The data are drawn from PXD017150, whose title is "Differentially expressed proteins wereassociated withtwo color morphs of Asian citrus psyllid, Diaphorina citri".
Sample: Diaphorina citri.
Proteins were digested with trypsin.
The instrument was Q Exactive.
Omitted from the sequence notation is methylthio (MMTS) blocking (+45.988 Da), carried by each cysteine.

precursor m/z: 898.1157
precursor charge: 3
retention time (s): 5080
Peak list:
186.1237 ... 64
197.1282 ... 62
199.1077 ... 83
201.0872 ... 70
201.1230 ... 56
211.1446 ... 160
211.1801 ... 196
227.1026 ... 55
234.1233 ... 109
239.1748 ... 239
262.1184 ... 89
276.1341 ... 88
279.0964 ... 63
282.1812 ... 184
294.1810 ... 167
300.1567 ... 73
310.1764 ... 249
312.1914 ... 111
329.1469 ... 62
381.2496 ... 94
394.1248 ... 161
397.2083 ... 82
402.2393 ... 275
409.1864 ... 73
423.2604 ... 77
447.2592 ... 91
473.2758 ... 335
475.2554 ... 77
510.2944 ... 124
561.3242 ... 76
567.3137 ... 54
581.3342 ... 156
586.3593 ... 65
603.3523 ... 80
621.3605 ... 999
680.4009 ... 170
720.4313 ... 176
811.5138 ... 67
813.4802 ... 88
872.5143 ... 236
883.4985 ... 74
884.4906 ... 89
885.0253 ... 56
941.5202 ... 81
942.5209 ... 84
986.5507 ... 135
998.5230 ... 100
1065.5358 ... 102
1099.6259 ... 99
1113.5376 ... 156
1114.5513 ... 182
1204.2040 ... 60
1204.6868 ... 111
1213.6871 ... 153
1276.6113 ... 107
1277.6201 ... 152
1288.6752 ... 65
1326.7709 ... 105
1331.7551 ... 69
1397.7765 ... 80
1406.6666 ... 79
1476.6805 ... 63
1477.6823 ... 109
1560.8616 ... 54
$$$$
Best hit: LGEPIAVNFFQAEYDDYVPTLYK
Confidence: 99%
Intensity explained: 50%
Cleavages seen: 15 of 22
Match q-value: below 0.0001
Observed mass: 2691.325 Da
Assignments: {"int(PIA)": 282.1812, "int(PTL-H2O)": 294.1810, "b3": 300.1567, "y2": 310.1764, "int(PTL)": 312.1914, "int(QAE)": 329.1469, "int(PIAV)": 381.2496, "int(YDD)": 394.1248, "b4": 397.2083, "int(NFF)": 409.1864, "y3": 423.2604, "int(PTLY)": 475.2554, "b5": 510.2944, "b6": 581.3342, "y5-H2O": 603.3523, "y5": 621.3605, "b7": 680.4009, "y6": 720.4313, "y7": 883.4985, "b9": 941.5202, "b9 iso1": 942.5209, "y8": 998.5230, "y9": 1113.5376, "y10": 1276.6113, "y10 iso1": 1277.6201, "y12": 1476.6805, "y12 iso1": 1477.6823}